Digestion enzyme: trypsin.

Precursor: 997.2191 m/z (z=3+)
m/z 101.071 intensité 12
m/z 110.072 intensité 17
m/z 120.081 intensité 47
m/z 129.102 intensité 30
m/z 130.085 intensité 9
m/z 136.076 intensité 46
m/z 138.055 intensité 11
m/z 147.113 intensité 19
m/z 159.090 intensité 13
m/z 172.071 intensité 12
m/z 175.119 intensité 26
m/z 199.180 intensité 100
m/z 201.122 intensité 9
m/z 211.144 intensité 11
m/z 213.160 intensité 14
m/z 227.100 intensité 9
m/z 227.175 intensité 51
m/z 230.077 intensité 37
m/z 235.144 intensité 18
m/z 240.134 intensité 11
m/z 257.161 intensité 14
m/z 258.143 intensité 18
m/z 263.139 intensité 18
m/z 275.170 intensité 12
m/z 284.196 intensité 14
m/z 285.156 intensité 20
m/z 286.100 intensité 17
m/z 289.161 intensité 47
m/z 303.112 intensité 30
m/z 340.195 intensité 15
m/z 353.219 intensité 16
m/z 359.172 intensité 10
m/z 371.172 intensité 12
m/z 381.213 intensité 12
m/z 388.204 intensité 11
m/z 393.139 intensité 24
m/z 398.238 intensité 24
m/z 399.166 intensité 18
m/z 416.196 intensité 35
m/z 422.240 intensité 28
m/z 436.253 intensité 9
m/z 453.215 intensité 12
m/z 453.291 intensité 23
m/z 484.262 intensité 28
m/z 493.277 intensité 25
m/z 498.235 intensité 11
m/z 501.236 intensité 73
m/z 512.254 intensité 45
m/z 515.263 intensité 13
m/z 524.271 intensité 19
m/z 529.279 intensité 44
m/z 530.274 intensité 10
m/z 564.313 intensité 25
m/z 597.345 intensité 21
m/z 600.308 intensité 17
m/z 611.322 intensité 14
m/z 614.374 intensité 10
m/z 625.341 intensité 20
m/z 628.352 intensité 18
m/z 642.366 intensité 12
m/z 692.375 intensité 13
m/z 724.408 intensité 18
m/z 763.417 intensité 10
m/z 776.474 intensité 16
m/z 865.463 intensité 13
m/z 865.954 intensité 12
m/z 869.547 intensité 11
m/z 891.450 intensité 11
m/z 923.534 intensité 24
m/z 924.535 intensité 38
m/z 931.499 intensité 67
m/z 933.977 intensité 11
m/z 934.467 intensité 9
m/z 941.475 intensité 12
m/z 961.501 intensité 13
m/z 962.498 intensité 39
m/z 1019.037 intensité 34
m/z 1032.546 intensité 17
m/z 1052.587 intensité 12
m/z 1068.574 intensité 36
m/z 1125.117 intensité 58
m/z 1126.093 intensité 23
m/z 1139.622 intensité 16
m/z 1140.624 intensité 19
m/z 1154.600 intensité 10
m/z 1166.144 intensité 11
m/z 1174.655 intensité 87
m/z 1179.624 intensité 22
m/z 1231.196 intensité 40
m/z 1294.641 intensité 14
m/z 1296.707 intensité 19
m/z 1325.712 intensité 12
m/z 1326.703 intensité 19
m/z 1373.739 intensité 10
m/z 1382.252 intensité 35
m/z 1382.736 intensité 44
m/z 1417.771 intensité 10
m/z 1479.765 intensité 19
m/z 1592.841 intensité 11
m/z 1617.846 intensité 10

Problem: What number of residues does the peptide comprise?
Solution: 28 residues.

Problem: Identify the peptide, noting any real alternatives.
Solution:
  LLGNMIVIVLGHHLGKDFTPAAQAAFQK (confident, 99%)

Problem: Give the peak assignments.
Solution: {"101.071": "Q immonium", "110.072": "H immonium", "120.081": "F immonium", "129.102": "y1-H2O", "130.085": "y1-NH3", "147.113": "y1", "172.071": "int(GN)", "199.180": "a2", "213.160": "int(IV)", "227.175": "b2", "240.134": "int(PAA)", "257.161": "y2-H2O", "258.143": "y2-NH3", "275.170": "y2", "284.196": "b3", "285.156": "int(LGN)", "303.112": "int(GNM)", "359.172": "int(NMI)", "381.213": "b4-NH3", "398.238": "b4", "416.196": "int(LGNM)", "422.240": "y3", "493.277": "y4", "512.254": "b5-NH3", "529.279": "b5", "564.313": "y5", "614.374": "a6", "625.341": "b6-NH3", "642.366": "b6", "692.375": "y6", "724.408": "b7-NH3", "763.417": "y7", "865.463": "y16^2", "931.499": "y9", "933.977": "y17^2", "962.498": "y18^2", "1019.037": "y19^2", "1032.546": "y10", "1068.574": "y20^2", "1125.117": "y21^2", "1140.624": "b22-H2O^2", "1166.144": "y22-NH3^2", "1174.655": "y22^2", "1179.624": "y11", "1231.196": "y23^2", "1294.641": "y12", "1296.707": "y24^2", "1373.739": "y26-NH3^2", "1382.252": "y26^2", "1479.765": "y14", "1592.841": "y15"}

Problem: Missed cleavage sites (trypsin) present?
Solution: Count: 1. Location: after K16.

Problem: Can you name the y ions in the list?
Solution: y1, y2, y3, y4, y5, y6, y7, y9, y10, y11, y12, y14, y15, y16, y17, y18, y19, y20, y21, y22, y23, y24 and y26.